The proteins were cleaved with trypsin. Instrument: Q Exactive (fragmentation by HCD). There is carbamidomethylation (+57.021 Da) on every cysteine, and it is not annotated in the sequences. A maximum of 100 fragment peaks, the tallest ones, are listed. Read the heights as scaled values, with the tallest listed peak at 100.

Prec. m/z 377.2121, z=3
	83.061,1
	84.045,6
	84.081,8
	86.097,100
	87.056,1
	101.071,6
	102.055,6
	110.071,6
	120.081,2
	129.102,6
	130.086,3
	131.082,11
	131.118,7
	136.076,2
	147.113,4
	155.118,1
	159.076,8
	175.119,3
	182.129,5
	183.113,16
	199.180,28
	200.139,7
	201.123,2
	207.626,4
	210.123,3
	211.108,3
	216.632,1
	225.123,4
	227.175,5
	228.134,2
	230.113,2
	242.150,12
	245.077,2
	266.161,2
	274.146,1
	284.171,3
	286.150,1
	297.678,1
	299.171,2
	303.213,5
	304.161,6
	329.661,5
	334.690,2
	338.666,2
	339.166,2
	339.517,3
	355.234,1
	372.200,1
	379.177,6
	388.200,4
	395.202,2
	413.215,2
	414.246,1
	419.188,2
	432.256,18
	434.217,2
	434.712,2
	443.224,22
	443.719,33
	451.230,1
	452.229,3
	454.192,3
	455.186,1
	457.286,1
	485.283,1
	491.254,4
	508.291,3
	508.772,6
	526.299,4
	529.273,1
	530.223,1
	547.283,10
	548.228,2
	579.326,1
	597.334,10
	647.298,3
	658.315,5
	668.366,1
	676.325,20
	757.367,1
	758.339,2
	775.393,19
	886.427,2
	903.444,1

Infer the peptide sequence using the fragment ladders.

Converting the precursor at m/z 377.2121 (3+) to neutral mass gives 1128.614 Da.

y-ion ladder, read starting at the C-terminus, from H2O plus a proton (19.018):
y1 147.113: +128.095 = K
y2 303.213: +156.100 = R
y3 432.256: +129.043 = E
y4 547.283: +115.027 = D
y5 676.325: +129.042 = E
y6 775.393: +99.068 = V
y7 903.444: +128.051 = Q
Final y -> MH+: 226.18 = a mass that would fit L/I + L/I

b series, read from the N-terminus, starting from a proton (1.007):
b2 227.175: +226.168 = a mass that would fit L/I + L/I
b3 355.234: +128.059 = Q

These singly charged ions give only part of the sequence: [226.168]QVEDERK.

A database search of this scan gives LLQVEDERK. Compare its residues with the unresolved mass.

LL accounts for the 226.168 gap (calc. 226.168).
Whole peptide: calculated 1128.614 Da, measured 1128.614.

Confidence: 99%
Peak identities: 147.113 [y(1)]; 303.213 [y(2)]; 432.256 [y(3)]; 216.632 [y(3)^2]; 547.283 [y(4)]; 274.146 [y(4)^2]; 676.325 [y(5)]; 338.666 [y(5)^2]; 775.393 [y(6)]; 388.200 [y(6)^2]; 903.444 [y(7)]; 452.229 [y(7)^2]; 508.772 [y(8)^2]; 339.517 [y(8)^3]; 227.175 [b(2)]; 355.234 [b(3)]; 129.102 [y(1)-H2O]; 130.086 [y(1)-NH3]; 414.246 [y(3)-H2O]; 207.626 [y(3)-H2O^2]; 529.273 [y(4)-H2O]; 658.315 [y(5)-H2O]; 329.661 [y(5)-H2O^2]; 886.427 [y(7)-NH3]; 443.224 [y(7)-H2O^2]; 443.719 [y(7)-NH3^2]; 199.180 [a(2)]; 200.139 [int. QV-CO]; 228.134 [int. QV]; 242.150 [int. LQ]; 245.077 [int. ED]; 286.150 [int. ER]; 530.223 [int. EDER]; 84.045 [imm E-H2O]; 84.081 [imm K-NH3]; 86.097 [imm L/I]; 101.071 [imm Q]; 102.055 [imm E]